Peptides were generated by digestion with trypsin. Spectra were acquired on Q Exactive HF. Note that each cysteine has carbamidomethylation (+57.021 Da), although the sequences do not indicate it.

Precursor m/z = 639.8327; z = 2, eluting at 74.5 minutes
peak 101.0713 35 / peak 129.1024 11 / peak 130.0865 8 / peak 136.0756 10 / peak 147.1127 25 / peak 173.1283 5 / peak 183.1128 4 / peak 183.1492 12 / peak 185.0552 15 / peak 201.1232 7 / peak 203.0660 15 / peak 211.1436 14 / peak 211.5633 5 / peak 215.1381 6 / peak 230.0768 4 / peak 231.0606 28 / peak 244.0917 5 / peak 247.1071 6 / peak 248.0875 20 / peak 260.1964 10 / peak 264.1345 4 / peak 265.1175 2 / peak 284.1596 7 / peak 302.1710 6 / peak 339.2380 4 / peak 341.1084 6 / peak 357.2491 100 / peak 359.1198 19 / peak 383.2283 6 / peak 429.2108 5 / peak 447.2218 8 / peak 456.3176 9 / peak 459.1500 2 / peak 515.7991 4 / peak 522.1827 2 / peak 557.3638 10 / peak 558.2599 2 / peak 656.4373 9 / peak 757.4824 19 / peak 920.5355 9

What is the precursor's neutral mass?
Computed: 1277.651 Da. Method: (m/z − 1.00728) × 2.

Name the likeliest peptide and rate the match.
1) DDQYTVTVPLK - very strong

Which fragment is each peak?
101.0713 -> imm Q | 129.1024 -> y(1)-H2O | 130.0865 -> y(1)-NH3 | 136.0756 -> imm Y | 147.1127 -> y(1) | 173.1283 -> internal TV-CO | 183.1128 -> internal TV-H2O | 183.1492 -> internal PL-CO | 201.1232 -> internal TV | 203.0660 -> a(2) | 211.1436 -> internal PL | 231.0606 -> b(2) | 244.0917 -> internal DQ | 247.1071 -> internal YT-H2O | 260.1964 -> y(2) | 265.1175 -> internal YT | 284.1596 -> internal TVT-H2O | 302.1710 -> internal TVT | 339.2380 -> y(3)-H2O | 341.1084 -> b(3)-H2O | 357.2491 -> y(3) | 359.1198 -> b(3) | 456.3176 -> y(4) | 515.7991 -> y(9)-H2O++ | 522.1827 -> b(4) | 557.3638 -> y(5) | 656.4373 -> y(6) | 757.4824 -> y(7) | 920.5355 -> y(8)

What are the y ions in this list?
y1, y2, y3, y4, y5, y6, y7 and y8.

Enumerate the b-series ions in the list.
b2, b3 and b4.